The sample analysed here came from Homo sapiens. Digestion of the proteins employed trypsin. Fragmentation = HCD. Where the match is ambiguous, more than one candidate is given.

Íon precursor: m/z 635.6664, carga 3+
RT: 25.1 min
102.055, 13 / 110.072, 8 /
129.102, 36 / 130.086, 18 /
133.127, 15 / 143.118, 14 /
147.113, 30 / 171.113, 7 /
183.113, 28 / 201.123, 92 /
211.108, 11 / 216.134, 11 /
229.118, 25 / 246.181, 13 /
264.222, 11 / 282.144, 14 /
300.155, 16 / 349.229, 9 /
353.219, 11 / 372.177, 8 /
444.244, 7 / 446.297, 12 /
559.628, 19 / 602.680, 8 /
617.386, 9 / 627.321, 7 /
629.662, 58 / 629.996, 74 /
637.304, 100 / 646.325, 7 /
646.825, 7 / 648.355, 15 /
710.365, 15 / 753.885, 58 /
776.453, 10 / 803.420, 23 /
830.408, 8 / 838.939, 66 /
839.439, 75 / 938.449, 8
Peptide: EVAVSKEQEEKSDSLVK (99%)
Modifications: none | Formula: C80H137N21O32 | Calculated mass: 1903.9739 Da | Explained intensity: 77% | Cleavages seen: 10 of 16 | Source protein: DNA repair and recombination protein RAD54B (RAD54B, Q9Y620) | Location: 108-124 | Protein's organism: Homo sapiens | Measured neutral mass: 1903.977 Da
Identified fragments:
a1+ 102.055
y1-H2O+ 129.102
y1-NH3+ 130.086
internal VA-CO 143.118
y1+ 147.113
internal VA 171.113
a2+ 201.123
b2-H2O+ 211.108
internal SK 216.134
b2+ 229.118
y2+ 246.181
b3-H2O+ 282.144
b3+ 300.155
y8-H2O++ 444.244
y4+ 446.297
y15+++ 559.628
prec-H2O+++ 629.662
prec-H2O+++ 13C 629.996
y11++ 646.325
y11++ 13C 646.825
y6+ 648.355
y12++ 710.365
y13++ 753.885
y7+ 776.453
y14++ 803.420
b15++ 830.408
y15++ 838.939
y15++ 13C 839.439